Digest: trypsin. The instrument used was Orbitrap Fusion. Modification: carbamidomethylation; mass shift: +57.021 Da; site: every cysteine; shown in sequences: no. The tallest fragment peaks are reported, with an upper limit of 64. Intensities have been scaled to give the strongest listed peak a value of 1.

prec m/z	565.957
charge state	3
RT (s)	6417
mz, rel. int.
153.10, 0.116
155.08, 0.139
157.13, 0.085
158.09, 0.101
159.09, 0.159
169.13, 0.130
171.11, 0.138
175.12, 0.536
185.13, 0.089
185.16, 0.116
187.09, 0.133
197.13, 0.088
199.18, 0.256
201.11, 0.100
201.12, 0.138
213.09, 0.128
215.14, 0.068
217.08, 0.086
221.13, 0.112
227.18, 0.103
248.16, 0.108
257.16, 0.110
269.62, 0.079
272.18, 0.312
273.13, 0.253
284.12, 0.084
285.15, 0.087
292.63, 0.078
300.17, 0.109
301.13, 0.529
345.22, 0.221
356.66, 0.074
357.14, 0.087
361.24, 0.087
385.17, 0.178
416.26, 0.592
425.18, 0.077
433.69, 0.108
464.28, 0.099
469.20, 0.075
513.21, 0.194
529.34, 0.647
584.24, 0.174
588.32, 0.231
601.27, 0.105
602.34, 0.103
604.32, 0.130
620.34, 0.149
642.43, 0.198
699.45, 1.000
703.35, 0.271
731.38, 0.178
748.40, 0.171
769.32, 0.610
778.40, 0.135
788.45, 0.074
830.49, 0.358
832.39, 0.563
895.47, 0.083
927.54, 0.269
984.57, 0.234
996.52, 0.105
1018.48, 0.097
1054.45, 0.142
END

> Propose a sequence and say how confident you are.
HYPDAQGPMGLLAAVR - 99%

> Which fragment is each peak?
- 175.12: y1
- 345.22: y3
- 416.26: y4
- 529.34: y5
- 642.43: y6
- 699.45: y7
- 830.49: y8
- 927.54: y9
- 464.28: y9^2
- 984.57: y10
- 301.13: b2
- 513.21: b4
- 584.24: b5
- 292.63: b5^2
- 356.66: b6^2
- 769.32: b7
- 385.17: b7^2
- 433.69: b8^2
- 1054.45: b10
- 158.09: y1-NH3
- 257.16: y2-NH3
- 425.18: b8-NH3^2
- 273.13: a2
- 155.08: GP internal
- 157.13: LA-CO internal
- 171.11: GL internal
- 185.13: LA internal
- 199.18: LL-CO internal
- 213.09: PD internal
- 227.18: LL internal
- 284.12: PDA internal
- 469.20: PDAQG internal

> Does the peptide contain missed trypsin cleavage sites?
It has none.

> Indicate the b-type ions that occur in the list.
b2, b4, b5, b6, b7, b8 and b10.

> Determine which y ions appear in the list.
y1, y3, y4, y5, y6, y7, y8, y9 and y10.